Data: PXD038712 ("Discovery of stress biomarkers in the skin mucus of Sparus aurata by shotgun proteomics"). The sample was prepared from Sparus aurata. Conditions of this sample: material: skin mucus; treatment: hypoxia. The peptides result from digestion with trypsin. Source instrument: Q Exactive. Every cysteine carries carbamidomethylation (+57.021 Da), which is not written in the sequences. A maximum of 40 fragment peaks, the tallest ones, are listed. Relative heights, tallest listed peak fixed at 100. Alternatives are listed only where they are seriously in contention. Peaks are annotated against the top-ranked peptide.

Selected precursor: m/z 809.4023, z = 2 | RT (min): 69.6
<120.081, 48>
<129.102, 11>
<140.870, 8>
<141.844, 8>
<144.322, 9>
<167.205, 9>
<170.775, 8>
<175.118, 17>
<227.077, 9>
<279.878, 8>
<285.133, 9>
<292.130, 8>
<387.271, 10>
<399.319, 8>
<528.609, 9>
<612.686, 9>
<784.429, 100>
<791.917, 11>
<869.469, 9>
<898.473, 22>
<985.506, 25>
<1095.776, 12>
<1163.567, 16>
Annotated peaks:
y_1 +R	175.118
y_3 +LV	387.271
y_7	784.429
y_8 +N	898.473
y_9 +S	985.506
int. GFS	292.130
immonium F	120.081
Candidates: {"LGFSNNSNPGQDLVR": "fairly confident, 90%"}
Formula: C68H108N22O24
Calculated monoisotopic mass: 1616.7907 Da
Error: -0.4 ppm
Explained intensity: 60%
Bonds covered: 5 of 14
Residues whose order the peaks leave open: L1-N6, P9-D12, L13-V14